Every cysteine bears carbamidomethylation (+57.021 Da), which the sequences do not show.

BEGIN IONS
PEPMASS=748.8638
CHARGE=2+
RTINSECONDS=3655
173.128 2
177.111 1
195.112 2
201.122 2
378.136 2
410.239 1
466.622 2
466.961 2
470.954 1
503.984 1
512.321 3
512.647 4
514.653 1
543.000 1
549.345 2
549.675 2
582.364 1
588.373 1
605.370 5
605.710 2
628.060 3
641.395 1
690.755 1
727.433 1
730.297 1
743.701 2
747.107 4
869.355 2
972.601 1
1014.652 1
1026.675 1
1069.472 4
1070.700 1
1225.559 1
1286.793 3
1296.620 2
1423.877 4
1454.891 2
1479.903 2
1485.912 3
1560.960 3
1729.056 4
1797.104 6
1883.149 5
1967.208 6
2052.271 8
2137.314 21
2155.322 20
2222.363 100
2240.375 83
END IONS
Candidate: TVAGVSICSTMTNR - 0.90
Modifications: only the fixed ones
Intensity explained: 4%
Bonds covered: 4 of 13
Precursor neutral mass: 1495.713 Da
Fragment annotation: 1069.47 y9, 869.36 y7, 173.13 a2, 201.12 b2, 1225.56 y11, 410.24 b5-H2O

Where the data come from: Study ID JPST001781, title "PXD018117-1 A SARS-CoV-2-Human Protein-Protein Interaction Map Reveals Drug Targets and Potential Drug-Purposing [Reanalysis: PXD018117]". Enzymatic digestion was performed using trypsin. Tandem mass spectra were obtained on Q Exactive Plus.